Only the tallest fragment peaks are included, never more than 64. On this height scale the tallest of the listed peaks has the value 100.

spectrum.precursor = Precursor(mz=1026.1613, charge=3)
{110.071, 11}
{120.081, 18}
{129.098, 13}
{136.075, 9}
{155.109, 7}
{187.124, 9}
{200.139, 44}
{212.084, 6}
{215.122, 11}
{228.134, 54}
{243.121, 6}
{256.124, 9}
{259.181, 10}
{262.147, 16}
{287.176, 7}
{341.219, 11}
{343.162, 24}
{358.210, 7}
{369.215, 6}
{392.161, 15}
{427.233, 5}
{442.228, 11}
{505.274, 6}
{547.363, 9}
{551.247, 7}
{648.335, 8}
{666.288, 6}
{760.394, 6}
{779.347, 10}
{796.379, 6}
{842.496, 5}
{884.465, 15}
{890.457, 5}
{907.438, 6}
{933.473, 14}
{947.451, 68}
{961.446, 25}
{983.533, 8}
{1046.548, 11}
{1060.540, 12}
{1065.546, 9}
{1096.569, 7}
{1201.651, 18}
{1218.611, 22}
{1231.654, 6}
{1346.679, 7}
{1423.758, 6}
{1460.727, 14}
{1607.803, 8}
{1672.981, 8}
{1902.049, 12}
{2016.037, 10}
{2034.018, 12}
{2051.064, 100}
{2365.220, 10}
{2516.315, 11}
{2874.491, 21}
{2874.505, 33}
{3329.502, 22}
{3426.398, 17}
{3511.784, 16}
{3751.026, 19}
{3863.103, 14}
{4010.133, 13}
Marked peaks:
551.247	y5+
666.288	y6+ +D
779.347	y7+ +L
947.451	y9+ +PA
1060.540	y10+ +L
1218.611	y12+ +GT
1346.679	y13+ +Q
1460.727	y14+ +N
1607.803	y15+ +F
392.161	b3+ +NNY
796.379	b7+
369.215	internal GTLP
120.081	Imm-F
136.075	Imm-Y
Proposed peptides: {"NNYFGLSPSQITFFNQGTLPALDMSGEK": "90%"}
Calculated mass: 3075.4648 Da; Mass error: -0.9 ppm; Share of listed intensity explained: 22%; Order not fixed by the main ion series: N1-Y3, F4-S7, P8-F13, G17-T18, P20-A21, M24-K28

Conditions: Cleaved with trypsin.